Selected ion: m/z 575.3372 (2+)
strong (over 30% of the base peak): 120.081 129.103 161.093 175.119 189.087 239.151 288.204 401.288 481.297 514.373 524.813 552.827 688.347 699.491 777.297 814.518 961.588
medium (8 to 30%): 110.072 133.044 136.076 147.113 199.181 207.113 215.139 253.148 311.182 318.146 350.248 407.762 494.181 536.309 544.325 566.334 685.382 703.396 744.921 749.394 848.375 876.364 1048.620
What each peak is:
y1	175.119
y2	288.204
y3	401.288
y4	514.373
y5	699.491
y5++	350.248
y6	814.518
y6++	407.762
y7	961.588
y7++	481.297
y8	1048.620
y8++	524.813
b2	189.087
b3-H2O	318.146
a2	161.093
parent-H2O++	566.334
F immonium	120.081
Call: TSFDK[+57.0215]ILLR (0.90)
Elemental formula: C52H88N14O15
Calculated monoisotopic mass: 1148.6554 Da
Precursor mass error: +3.9 ppm
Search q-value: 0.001
Protein's organism: Homo sapiens
Measured neutral mass: 1148.660 Da
Residues the ladder does not order: none

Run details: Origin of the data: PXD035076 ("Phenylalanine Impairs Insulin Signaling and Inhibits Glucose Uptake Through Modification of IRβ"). Sampled organism(s): Homo sapiens. The study asks whether phenylalanine impairs insulin signalling by modifying the insulin receptor. FLAG-tagged insulin receptor was expressed in HepG2 cells grown without or with methyl-phenylalanine, immunoprecipitated and analysed by LC-MS/MS to detect phenylalanylation of lysine 1057/1079 of the receptor beta chain. FLAG-tagged insulin receptor expressed in HepG2 cells, anti-FLAG magnetic bead pulldown, on-bead trypsin digestion; data-dependent LC-MS/MS on Orbitrap Fusion Lumos with HCD, compared against synthetic standard peptides. Conditions of this sample: strain: HepG2; material: cells; genotype: ectopic expression of FLAG-tagged insulin receptor; extract: anti-FLAG immunoprecipitation of insulin receptor, on-bead trypsin digest. The proteins underwent trypsin digestion. Spectra were recorded on Orbitrap Fusion Lumos using HCD fragmentation.